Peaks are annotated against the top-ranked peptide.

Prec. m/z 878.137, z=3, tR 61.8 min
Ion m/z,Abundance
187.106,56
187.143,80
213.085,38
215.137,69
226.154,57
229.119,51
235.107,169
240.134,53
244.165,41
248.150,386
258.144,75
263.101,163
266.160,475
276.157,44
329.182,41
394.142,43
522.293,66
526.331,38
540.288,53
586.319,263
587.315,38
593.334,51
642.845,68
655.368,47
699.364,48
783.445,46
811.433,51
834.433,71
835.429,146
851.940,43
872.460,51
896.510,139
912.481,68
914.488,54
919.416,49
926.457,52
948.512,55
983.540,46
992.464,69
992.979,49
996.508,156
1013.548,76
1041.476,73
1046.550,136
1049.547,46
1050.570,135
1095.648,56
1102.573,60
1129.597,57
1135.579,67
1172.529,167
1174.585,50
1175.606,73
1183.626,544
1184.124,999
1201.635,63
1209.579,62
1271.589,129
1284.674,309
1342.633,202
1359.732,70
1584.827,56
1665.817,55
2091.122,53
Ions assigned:
* 276.157 = y2 +EK
* 522.293 = y4 +FV
* 593.334 = y5 +A
* 811.433 = y7 +FA
* 926.457 = y8 +D
* 1041.476 = y9 +D
* 1172.529 = y10 +M
* 1271.589 = y11 +V
* 1342.633 = y12 +A
* 1183.626 = y21++
* 266.160 = b2 +HK
* 258.144 = y2-H2O
* 248.150 = b2-H2O
* 1046.550 = b19-H2O++
* 526.331 = int. PKATK
* 1184.124 = y21++ M+1
Candidate sequences:
#1 HKPKATKEQLKAVMDDFAAFVEK isolated at M+1 | 90%
Monoisotopic mass: 2630.3890 Da
Matched intensity: 48%
From protein: Albumin (ALB, P02768)
Position in protein: 559-581
Precursor neutral mass: 2631.389 Da (M+1 peak)
Residues the ladder does not order: H1-K2, P3-K11, F17-A18, F20-V21, E22-K23

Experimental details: Sample from Homo sapiens. Conditions of this sample: material: urine; method: MStern blot, Q Exactive, 75 min gradient, DDA. Digestion enzyme: trypsin. Fragmentation: HCD.